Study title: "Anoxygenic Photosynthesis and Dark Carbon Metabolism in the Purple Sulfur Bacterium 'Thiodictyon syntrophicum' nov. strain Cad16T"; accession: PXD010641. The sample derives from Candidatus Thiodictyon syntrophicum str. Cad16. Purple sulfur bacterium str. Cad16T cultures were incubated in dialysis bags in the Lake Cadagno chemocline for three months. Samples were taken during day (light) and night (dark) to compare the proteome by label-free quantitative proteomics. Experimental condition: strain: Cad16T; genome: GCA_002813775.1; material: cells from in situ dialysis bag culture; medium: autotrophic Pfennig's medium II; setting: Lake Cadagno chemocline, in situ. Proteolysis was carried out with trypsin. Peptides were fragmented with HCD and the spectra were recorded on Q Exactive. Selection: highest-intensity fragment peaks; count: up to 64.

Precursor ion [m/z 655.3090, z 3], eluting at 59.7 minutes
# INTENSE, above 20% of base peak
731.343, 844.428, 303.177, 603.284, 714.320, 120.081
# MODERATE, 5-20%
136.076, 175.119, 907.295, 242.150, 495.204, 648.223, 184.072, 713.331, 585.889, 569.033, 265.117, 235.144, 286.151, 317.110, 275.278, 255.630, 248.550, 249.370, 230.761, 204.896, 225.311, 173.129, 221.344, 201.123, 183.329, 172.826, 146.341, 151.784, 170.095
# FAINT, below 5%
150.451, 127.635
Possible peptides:
1) ISNDNDFNSLIQGQDQR, fairly high, 90%
Monoisotopic mass: 1962.9031 Da
Precursor error: +1.0 ppm
Explained intensity: 72%
Cleavages seen: 6 of 16
Protein: Alkaline phosphatase (THSYN_12285, A0A2K8U7W5)
Protein's organism: Candidatus Thiodictyon
Precursor neutral mass: 1962.905 Da
Order taken from the database: I1-S2, N3-L10, G13-D15
Peak assignments: 175.119: y1; 303.177: y2; 603.284: y5; 731.343: y6; 844.428: y7; 201.123: b2; 286.151: y2-NH3; 713.331: y6-H2O; 714.320: y6-NH3; 173.129: a2; 242.150: internal IQ; 317.110: internal SND; 120.081: Imm-F